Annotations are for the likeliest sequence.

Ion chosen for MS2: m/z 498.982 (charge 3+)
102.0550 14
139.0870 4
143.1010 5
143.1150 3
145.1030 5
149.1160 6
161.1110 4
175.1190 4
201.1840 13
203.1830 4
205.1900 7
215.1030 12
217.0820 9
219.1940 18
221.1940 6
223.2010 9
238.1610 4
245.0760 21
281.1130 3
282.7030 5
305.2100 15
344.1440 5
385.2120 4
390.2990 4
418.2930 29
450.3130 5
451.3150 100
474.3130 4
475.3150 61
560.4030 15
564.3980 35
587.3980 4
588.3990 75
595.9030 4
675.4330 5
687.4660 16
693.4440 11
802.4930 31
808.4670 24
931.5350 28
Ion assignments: 451.32 y1+; 564.40 y2+; 282.70 y2++; 693.44 y3+; 808.47 y4+; 418.29 b1+; 475.32 b2+; 588.40 b3+; 687.47 b4+; 802.49 b5+; 931.54 b6+; 675.43 y3-H2O+; 390.30 a1+; 560.40 a3+; 215.10 int(VD); 217.08 int(DE-CO); 245.08 int(DE); 344.14 int(VDE); 102.06 imm. E; 305.21 tag ion
Best hit: (+304.21)-IGLVDELK(+304.21) (99%)
Chemical formula: C54[13C]14H119N15[15N]2O19
Theoretical neutral mass: 1493.9279 Da
Matched intensity: 82%
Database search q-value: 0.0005
Protein: Acetyl-coa carboxylase (ACC1, B7G7S4)
Protein's organism: Phaeodactylum tricornutum
Observed mass: 1493.924 Da

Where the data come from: Sample from Phaeodactylum tricornutum. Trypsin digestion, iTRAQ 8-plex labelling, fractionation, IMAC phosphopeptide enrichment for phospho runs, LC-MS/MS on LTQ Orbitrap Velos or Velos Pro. Sample conditions: material: cells. Digestion of the proteins employed trypsin. For these measurements the instrument was LTQ Orbitrap Velos.